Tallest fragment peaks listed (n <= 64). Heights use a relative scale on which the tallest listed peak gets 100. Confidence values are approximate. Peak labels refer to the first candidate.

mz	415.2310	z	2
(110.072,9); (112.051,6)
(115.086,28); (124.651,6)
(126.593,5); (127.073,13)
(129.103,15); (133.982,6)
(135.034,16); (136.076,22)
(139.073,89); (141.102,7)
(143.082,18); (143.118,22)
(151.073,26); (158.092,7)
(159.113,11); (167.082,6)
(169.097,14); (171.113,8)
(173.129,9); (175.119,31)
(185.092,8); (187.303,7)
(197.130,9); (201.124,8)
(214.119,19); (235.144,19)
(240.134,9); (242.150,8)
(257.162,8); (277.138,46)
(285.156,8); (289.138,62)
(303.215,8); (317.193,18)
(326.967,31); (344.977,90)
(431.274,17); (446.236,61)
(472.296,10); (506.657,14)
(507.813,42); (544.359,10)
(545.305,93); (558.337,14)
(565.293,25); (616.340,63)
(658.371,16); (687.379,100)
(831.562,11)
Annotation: {"y7": 687.379, "y5": 545.305, "y6": 616.340, "y4": 446.236, "y1": 175.119, "a2": 115.086, "b3": 214.119, "y3": 317.193, "b2": 143.082, "a4": 257.162, "int AAV": 242.150, "b4": 285.156, "y1-NH3": 158.092}
Best hit: AAAAVEAAR
Estimated confidence: almost certain, 99%
PTMs: none | Calculated monoisotopic mass: 828.4454 Da | Precursor error: +2.5 ppm | Matched intensity: 38% | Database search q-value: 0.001 | Protein's organism: Homo sapiens

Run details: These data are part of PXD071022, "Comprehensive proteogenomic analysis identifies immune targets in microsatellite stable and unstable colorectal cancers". Organism: Homo sapiens. Recorded for this sample: material: primary tumor tissue (colon); clinical group: colorectal adenocarcinoma; extract: HLA class I peptides (W6/32 immunoprecipitation). Note that the peptides were measured with no protease digestion. MS instrument: Orbitrap Ascend.